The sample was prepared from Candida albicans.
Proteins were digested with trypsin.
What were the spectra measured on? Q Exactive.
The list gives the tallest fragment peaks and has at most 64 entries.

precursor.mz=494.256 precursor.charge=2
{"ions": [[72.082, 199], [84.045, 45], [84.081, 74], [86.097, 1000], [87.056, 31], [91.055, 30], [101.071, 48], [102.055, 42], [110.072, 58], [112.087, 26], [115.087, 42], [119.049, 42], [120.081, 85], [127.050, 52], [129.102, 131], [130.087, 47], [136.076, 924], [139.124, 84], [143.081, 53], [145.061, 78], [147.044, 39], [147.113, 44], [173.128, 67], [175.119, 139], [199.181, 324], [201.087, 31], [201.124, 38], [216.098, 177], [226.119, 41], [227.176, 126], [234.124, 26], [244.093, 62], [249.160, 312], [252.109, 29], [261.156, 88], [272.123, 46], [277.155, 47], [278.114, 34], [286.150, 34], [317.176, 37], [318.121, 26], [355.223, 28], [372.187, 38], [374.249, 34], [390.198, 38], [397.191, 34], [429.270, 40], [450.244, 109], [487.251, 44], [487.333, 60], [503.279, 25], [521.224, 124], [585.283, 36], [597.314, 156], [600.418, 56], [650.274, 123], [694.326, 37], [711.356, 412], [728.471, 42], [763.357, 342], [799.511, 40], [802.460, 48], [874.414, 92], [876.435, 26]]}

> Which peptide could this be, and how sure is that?
LYNFFQR - secure, 98%

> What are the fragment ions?
y1+ (175.119), y3+ (450.244), y4+ (597.314), y5+ (711.356), y6+ (874.414), b2+ (277.155), y2-NH3+ (286.150), y5-NH3+ (694.326), a2+ (249.160), internal YN (278.114), Imm-Q-NH3 (84.045), Imm-L/I (86.097), Imm-N (87.056), Imm-Q (101.071), Imm-R-NH3 (112.087), Imm-F (120.081), Imm-Y (136.076)

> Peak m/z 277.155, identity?
The m/z 277.155 peak is b2+, meaning the first 2 residues (LY), charge 1+.

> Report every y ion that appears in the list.
y1, y3, y4, y5 and y6.

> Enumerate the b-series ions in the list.
b2.